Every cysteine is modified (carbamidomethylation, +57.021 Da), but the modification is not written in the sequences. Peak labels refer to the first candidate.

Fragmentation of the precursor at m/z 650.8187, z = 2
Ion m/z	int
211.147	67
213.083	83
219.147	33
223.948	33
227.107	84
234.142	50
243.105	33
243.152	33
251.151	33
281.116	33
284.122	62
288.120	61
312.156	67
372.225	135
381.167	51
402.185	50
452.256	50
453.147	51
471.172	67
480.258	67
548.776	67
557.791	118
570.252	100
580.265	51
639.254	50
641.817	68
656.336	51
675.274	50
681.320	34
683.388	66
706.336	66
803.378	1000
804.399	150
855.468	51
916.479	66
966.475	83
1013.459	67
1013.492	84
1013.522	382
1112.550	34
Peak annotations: 234.142 -> y2 +SK | 706.336 -> y6 | 803.378 -> y7 +P | 402.185 -> y7²⁺ | 916.479 -> y8 +L | 1013.522 -> y9 +P | 557.791 -> y10²⁺ +T | 288.120 -> b3 +GET | 548.776 -> y10-H2O²⁺ | 641.817 -> p-H2O²⁺ | 211.147 -> internal PL | 471.172 -> internal PEED
Peptide: GETPLPEEDVSK
Estimated confidence: 99%
Chemical formula: C55H89N13O23
Matched intensity: 55%
Backbone bonds with an ion: 6 of 11
Source protein: Eukaryotic translation initiation factor 3 subunit H (IF33, C1BGV9)
Residues: 284-295

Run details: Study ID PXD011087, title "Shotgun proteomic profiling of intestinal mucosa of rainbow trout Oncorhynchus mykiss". The sample under study is from Oncorhynchus mykiss. Experimental condition: material: posterior intestinal mucosa; treatment: Yersinia ruckeri biotype 2 (A7959-11) bath exposure; time: 3 days post exposure; extract: FASP tryptic digest. Enzyme: trypsin. Instrument for these spectra: TripleTOF 5600.